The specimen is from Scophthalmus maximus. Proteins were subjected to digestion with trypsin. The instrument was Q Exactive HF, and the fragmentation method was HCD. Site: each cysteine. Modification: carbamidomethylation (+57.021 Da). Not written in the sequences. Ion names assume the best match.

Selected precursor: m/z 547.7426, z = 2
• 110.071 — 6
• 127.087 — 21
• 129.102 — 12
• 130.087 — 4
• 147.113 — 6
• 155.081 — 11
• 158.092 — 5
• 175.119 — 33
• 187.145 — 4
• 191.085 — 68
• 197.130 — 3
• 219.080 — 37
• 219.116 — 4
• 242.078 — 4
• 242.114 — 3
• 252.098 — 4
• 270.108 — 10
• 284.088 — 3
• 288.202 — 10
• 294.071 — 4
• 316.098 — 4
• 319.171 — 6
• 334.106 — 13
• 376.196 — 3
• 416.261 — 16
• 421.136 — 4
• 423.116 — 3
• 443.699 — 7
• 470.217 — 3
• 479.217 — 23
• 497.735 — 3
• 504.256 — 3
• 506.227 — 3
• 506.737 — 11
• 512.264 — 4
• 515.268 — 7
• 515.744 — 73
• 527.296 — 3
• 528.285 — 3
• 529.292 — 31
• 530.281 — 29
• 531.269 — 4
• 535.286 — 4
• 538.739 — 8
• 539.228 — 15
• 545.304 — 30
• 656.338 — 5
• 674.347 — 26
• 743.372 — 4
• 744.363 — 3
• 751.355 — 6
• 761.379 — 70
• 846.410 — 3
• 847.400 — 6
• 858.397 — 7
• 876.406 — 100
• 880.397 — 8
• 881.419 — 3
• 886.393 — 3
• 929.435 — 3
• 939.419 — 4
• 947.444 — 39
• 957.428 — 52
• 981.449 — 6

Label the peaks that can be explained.
y1 +R 175.12, y2 +L 288.20, y3 +Q 416.26, y4 +E 545.30, y5 +E 674.35, y6 +S 761.38, y7 +D 876.41, y8 +A 947.44, b2 +M[+15.9949]A 219.08, b3 +D 334.11, b4 +S 421.14, y1-17 158.09, y4-18 527.30, y5-18 656.34, y6-18 743.37, y7-18 858.40, y8-18 929.44, b2-64 155.08, b3-64 270.11, b3-18 316.10, a2 191.09, precursor-64(2+) 515.74, precursor-18(2+) 538.74, precursor-17(2+) 539.23

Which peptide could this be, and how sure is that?
  M[+15.9949]ADSEEQLR	0.99